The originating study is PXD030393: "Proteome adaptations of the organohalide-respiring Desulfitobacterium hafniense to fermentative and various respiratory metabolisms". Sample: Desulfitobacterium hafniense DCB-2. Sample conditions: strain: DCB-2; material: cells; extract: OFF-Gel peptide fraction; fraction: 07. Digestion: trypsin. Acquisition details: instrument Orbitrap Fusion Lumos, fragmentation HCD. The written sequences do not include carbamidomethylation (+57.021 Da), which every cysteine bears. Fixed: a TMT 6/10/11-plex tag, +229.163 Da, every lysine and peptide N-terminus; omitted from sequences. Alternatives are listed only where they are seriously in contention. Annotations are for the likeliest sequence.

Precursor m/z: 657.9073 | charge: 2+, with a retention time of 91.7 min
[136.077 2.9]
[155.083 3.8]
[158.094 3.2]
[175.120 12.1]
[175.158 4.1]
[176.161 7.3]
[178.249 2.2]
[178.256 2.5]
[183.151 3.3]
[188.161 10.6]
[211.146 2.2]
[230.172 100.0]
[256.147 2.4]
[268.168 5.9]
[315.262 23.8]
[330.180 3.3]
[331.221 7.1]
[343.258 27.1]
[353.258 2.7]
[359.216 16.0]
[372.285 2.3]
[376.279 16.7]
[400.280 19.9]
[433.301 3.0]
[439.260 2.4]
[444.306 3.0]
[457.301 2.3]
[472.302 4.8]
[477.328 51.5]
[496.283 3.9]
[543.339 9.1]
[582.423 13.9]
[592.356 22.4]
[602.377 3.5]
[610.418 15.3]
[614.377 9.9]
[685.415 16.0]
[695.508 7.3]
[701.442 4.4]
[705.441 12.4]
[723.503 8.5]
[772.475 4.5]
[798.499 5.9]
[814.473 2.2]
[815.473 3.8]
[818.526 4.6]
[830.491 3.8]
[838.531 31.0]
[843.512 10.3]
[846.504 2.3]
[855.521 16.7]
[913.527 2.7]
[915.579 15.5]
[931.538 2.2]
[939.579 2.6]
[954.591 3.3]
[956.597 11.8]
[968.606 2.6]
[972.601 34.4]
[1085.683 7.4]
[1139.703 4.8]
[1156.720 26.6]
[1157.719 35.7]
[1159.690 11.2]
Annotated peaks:
ion	m/z
y_1-NH3	158.094
y_1	175.120
tag ion	230.172
y_3-NH3	330.180
a_1	331.221
b_1	359.216
a_2	444.306
b_2	472.302
b_3	543.339
b_4	614.377
b_5	685.415
y_7	701.442
y_8	772.475
b_6	798.499
y_9	843.512
b_7	855.521
y_10-NH3	939.579
y_10	956.597
b_8	968.606
Possible peptides:
* EIAAALGITAR - secure, 99%
Modifications: only the fixed ones; Elemental formula: C55[13C]4H104N15[15N]O17; Matched intensity: 34%; Bond coverage: 9 of 10; Protein match: Stage 0 sporulation protein A homolog (Dhaf_0100, B8FY64); Position in protein: 188-198; Taxon: Desulfitobacterium hafniense; Order not fixed by the main ion series: T9-A10